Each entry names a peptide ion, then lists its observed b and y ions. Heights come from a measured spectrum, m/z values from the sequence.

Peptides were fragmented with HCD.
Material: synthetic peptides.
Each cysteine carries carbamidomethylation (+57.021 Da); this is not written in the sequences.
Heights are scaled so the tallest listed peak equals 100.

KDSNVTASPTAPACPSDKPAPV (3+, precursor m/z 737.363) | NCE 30
1. {1407.694, 1} [y14]
2. {1400.647, 5} [b14]
3. {1310.641, 2} [y13]
4. {1240.617, 9} [b13]
5. {1209.593, 3} [y12]
6. {1138.556, 38} [y11]
7. {1072.527, 63} [b11]
8. {1041.503, 9} [y10]
9. {1041.494, 9} [y21 2+]
10. {1001.490, 11} [b10]
11. {998.476, 6} [b20 2+]
12. {970.466, 21} [y9]
13. {900.442, 2} [b9]
14. {810.436, 100} [y8]
15. {803.389, 39} [b8]
16. {747.867, 2} [y15 2+]
17. {716.357, 19} [b7]
18. {713.383, 9} [y7]
19. {704.350, 8} [y14 2+]
20. {700.827, 2} [b14 2+]
21. {645.320, 6} [b6]
22. {626.351, 4} [y6]
23. {620.812, 2} [b13 2+]
24. {605.300, 10} [y12 2+]
25. {585.293, 7} [b12 2+]
26. {569.782, 79} [y11 2+]
27. {544.273, 14} [b5]
28. {536.767, 3} [b11 2+]
29. {511.324, 8} [y5]
30. {501.249, 4} [b10 2+]
31. {485.737, 26} [y9 2+]
32. {450.725, 1} [b9 2+]
33. {445.204, 1} [b4]
34. {405.721, 26} [y8 2+]
35. {402.198, 4} [b8 2+]
36. {383.229, 10} [y4]
37. {331.161, 3} [b3]
38. {323.164, 1} [b6 2+]
39. {286.176, 3} [y3]
40. {244.129, 5} [b2]
41. {215.139, 73} [y2]

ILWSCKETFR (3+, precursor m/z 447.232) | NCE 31
1. {1113.515, 4} [y8]
2. {927.435, 100} [y7]
3. {840.403, 37} [y6]
4. {680.373, 33} [y5]
5. {613.803, 32} [y9 2+]
6. {557.261, 80} [y8 2+]
7. {552.278, 48} [y4]
8. {464.221, 53} [y7 2+]
9. {423.235, 24} [y3]
10. {420.705, 26} [y6 2+]
11. {340.690, 5} [y5 2+]
12. {322.187, 9} [y2]
13. {227.175, 15} [b2]
14. {175.119, 16} [y1]

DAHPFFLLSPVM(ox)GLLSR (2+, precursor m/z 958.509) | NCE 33
1. {1592.887, 20} [y14]
2. {1495.834, 4} [y13]
3. {1348.766, 9} [y12]
4. {1201.697, 10} [y11]
5. {1088.613, 16} [y10]
6. {1028.520, 4} [b9]
7. {975.529, 24} [y9]
8. {941.488, 8} [b8]
9. {900.995, 1} [y16 2+]
10. {888.497, 17} [y8]
11. {871.453, 1} [b16 2+]
12. {865.477, 4} [y15 2+]
13. {828.404, 14} [b7]
14. {796.947, 3} [y14 2+]
15. {715.320, 15} [b6]
16. {692.376, 1} [y6]
17. {601.352, 1} [y11 2+]
18. {568.251, 11} [b5]
19. {545.341, 4} [y5]
20. {488.319, 1} [y4]
21. {421.183, 4} [b4]
22. {375.235, 3} [y3]
23. {324.130, 100} [b3]
24. {262.151, 2} [y2]
25. {175.119, 4} [y1]

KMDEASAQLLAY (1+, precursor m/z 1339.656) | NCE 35
1. {1158.582, 33} [b11]
2. {1087.545, 61} [b10]
3. {974.461, 100} [b9]
4. {861.377, 98} [b8]
5. {733.319, 71} [b7]
6. {662.281, 39} [b6]
7. {575.249, 50} [b5]
8. {504.212, 24} [b4]
9. {375.170, 33} [b3]
10. {366.202, 4} [y3]
11. {260.143, 6} [b2]
12. {253.118, 4} [y2]
13. {182.081, 3} [y1]

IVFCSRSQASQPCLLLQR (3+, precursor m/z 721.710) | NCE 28
1. {1264.610, 17} [b11]
2. {1185.641, 2} [y10]
3. {1136.552, 7} [b10]
4. {1114.604, 2} [y9]
5. {1049.520, 4} [b9]
6. {1027.572, 4} [y8]
7. {1025.520, 13} [y17 2+]
8. {978.483, 4} [b8]
9. {975.985, 100} [y16 2+]
10. {902.451, 23} [y15 2+]
11. {899.513, 95} [y7]
12. {822.436, 7} [y14 2+]
13. {802.460, 9} [y6]
14. {642.430, 10} [y5]
15. {632.809, 1} [b11 2+]
16. {568.779, 2} [b10 2+]
17. {529.346, 7} [y4]
18. {525.263, 4} [b9 2+]
19. {489.745, 2} [b8 2+]
20. {450.260, 42} [y7 2+]
21. {416.262, 6} [y3]
22. {360.228, 1} [b3]
23. {303.178, 4} [y2]
24. {213.160, 26} [b2]
25. {175.119, 5} [y1]

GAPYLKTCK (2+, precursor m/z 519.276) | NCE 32
1. {909.486, 8} [y7]
2. {812.433, 11} [y6]
3. {731.409, 1} [b7]
4. {649.370, 16} [y5]
5. {536.286, 8} [y4]
6. {490.765, 2} [y8 2+]
7. {455.247, 100} [y7 2+]
8. {408.191, 7} [y3]
9. {406.720, 3} [y6 2+]
10. {389.182, 1} [b4]
11. {325.189, 1} [y5 2+]
12. {307.143, 3} [y2]
13. {268.647, 1} [y4 2+]
14. {226.119, 2} [b3]
15. {147.113, 2} [y1]
16. {129.066, 4} [b2]

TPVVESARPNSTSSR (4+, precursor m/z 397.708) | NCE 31
1. {748.358, 9} [y7]
2. {695.358, 5} [y13 2+]
3. {645.823, 19} [y12 2+]
4. {596.289, 21} [y11 2+]
5. {537.263, 5} [y5]
6. {531.768, 17} [y10 2+]
7. {526.287, 11} [b5]
8. {526.280, 11} [b10 2+]
9. {488.252, 10} [y9 2+]
10. {452.733, 6} [y8 2+]
11. {450.231, 9} [y4]
12. {397.245, 10} [b4]
13. {349.183, 100} [y3]
14. {298.176, 21} [b3]
15. {262.151, 31} [y2]
16. {225.619, 4} [y4 2+]
17. {199.108, 18} [b2]
18. {175.119, 35} [y1]

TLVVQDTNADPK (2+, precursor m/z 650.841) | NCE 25
1. {1086.543, 55} [y10]
2. {1057.516, 10} [b10]
3. {987.474, 93} [y9]
4. {942.489, 2} [b9]
5. {888.406, 64} [y8]
6. {760.347, 37} [y7]
7. {656.361, 2} [b6]
8. {645.320, 12} [y6]
9. {600.317, 3} [y11 2+]
10. {544.273, 9} [y5]
11. {543.775, 21} [y10 2+]
12. {541.334, 4} [b5]
13. {494.241, 11} [y9 2+]
14. {444.707, 10} [y8 2+]
15. {430.230, 2} [y4]
16. {413.276, 16} [b4]
17. {359.193, 5} [y3]
18. {314.207, 66} [b3]
19. {244.166, 51} [y2]
20. {215.139, 100} [b2]
21. {147.113, 3} [y1]

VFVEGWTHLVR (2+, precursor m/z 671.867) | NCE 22
1. {1168.615, 15} [b10]
2. {1096.590, 53} [y9]
3. {1069.547, 11} [b9]
4. {997.521, 60} [y8]
5. {956.462, 6} [b8]
6. {868.479, 59} [y7]
7. {811.457, 15} [y6]
8. {718.356, 6} [b6]
9. {625.378, 27} [y5]
10. {622.333, 46} [y10 2+]
11. {548.799, 100} [y9 2+]
12. {524.330, 13} [y4]
13. {499.264, 18} [y8 2+]
14. {475.255, 23} [b4]
15. {387.271, 5} [y3]
16. {346.213, 23} [b3]
17. {274.187, 4} [y2]
18. {247.144, 59} [b2]
19. {175.119, 16} [y1]

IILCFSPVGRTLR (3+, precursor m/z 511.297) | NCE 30
1. {1032.595, 1} [y9]
2. {885.526, 1} [y8]
3. {798.494, 1} [y7]
4. {709.900, 13} [y12 2+]
5. {701.442, 1} [y6]
6. {653.358, 100} [y11 2+]
7. {596.816, 34} [y10 2+]
8. {516.801, 17} [y9 2+]
9. {443.267, 5} [y8 2+]
10. {399.751, 2} [y7 2+]
11. {389.251, 1} [y3]
12. {340.259, 1} [b3]
13. {288.203, 1} [y2]
14. {227.175, 12} [b2]
15. {175.119, 3} [y1]

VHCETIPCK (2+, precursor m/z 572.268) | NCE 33
1. {1044.460, 1} [y8]
2. {997.423, 1} [b8]
3. {907.401, 36} [y7]
4. {837.392, 1} [b7]
5. {747.371, 6} [y6]
6. {740.340, 13} [b6]
7. {627.255, 9} [b5]
8. {618.328, 4} [y5]
9. {526.208, 4} [b4]
10. {522.734, 63} [y8 2+]
11. {517.280, 3} [y4]
12. {454.204, 1} [y7 2+]
13. {404.196, 100} [y3]
14. {397.165, 10} [b3]
15. {307.143, 15} [y2]
16. {237.135, 57} [b2]
17. {147.113, 8} [y1]

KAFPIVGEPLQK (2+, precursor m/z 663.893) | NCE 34
1. {1198.683, 14} [y11]
2. {1180.672, 4} [b11]
3. {1127.646, 18} [y10]
4. {1052.614, 14} [b10]
5. {980.578, 100} [y9]
6. {939.530, 1} [b9]
7. {883.525, 16} [y8]
8. {842.477, 25} [b8]
9. {770.441, 38} [y7]
10. {713.434, 3} [b7]
11. {671.372, 38} [y6]
12. {656.413, 12} [b6]
13. {614.351, 3} [y5]
14. {564.327, 16} [y10 2+]
15. {557.345, 8} [b5]
16. {490.792, 18} [y9 2+]
17. {485.308, 70} [y4]
18. {470.269, 1} [b9 2+]
19. {444.261, 3} [b4]
20. {442.266, 1} [y8 2+]
21. {421.742, 1} [b8 2+]
22. {388.255, 2} [y3]
23. {357.221, 2} [b7 2+]
24. {347.208, 39} [b3]
25. {275.171, 13} [y2]
26. {200.139, 8} [b2]
27. {147.113, 10} [y1]

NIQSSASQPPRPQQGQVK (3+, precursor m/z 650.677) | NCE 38
1. {1349.728, 14} [y12]
2. {1134.638, 100} [y10]
3. {1037.585, 24} [y9]
4. {861.948, 17} [y16 2+]
5. {797.918, 29} [y15 2+]
6. {784.431, 13} [y7]
7. {754.402, 26} [y14 2+]
8. {710.886, 15} [y13 2+]
9. {675.368, 22} [y12 2+]
10. {631.852, 8} [y11 2+]
11. {567.823, 94} [y10 2+]
12. {559.320, 20} [y5]
13. {431.261, 11} [y4]
14. {356.193, 11} [b3]
15. {246.181, 34} [y2]
16. {228.134, 32} [b2]
17. {147.113, 64} [y1]